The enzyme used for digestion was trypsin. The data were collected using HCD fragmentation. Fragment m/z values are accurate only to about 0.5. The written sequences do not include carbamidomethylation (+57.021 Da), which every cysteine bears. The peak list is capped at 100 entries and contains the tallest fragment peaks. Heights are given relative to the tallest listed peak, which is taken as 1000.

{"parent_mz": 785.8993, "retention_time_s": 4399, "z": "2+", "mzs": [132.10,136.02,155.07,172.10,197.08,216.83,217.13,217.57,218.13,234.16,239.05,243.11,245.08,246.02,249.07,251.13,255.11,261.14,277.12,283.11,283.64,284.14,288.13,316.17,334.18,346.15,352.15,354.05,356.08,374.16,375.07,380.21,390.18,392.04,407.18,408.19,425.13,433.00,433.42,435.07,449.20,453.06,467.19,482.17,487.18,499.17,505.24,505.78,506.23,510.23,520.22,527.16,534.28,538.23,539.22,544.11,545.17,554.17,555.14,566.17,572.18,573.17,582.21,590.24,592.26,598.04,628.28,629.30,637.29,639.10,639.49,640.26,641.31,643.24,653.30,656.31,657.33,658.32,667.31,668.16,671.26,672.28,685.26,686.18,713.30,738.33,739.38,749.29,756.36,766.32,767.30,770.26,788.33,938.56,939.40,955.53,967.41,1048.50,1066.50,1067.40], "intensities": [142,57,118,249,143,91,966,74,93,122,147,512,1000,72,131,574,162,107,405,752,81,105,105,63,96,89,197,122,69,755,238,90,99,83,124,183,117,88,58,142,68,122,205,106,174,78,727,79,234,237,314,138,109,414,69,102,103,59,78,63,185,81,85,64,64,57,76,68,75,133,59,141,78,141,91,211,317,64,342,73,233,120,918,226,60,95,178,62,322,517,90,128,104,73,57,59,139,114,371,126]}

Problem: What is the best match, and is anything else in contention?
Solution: LHTDAFVPGQPFEL
Chance of being right: 99%

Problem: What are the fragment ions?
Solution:
* 132.10 = y1 +L
* 261.14 = y2 +E
* 408.19 = y3 +F
* 505.24 = y4 +P
* 251.13 = b2 +LH
* 352.15 = b3 +T
* 467.19 = b4 +D
* 538.23 = b5 +A
* 685.26 = b6 +F
* 938.56 = b9 +VPG
* 1066.50 = b10 +Q
* 243.11 = y2-H2O
* 390.18 = y3-H2O
* 334.18 = b3-H2O
* 449.20 = b4-H2O
* 520.22 = b5-H2O
* 667.31 = b6-H2O
* 766.32 = b7-H2O
* 1048.50 = b10-H2O
* 510.23 = a5
* 657.33 = a6
* 539.22 = b5 13C
* 668.16 = b6-H2O 13C
* 686.18 = b6 13C
* 767.30 = b7-H2O 13C
* 1067.40 = b10 13C

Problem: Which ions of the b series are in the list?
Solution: b2, b3, b4, b5, b6, b9 and b10.

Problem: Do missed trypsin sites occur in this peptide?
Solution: No site was missed.

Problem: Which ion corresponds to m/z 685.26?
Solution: Assignment for m/z 685.26: b6, i.e. the first 6 residues (LHTDAF), charge 1+.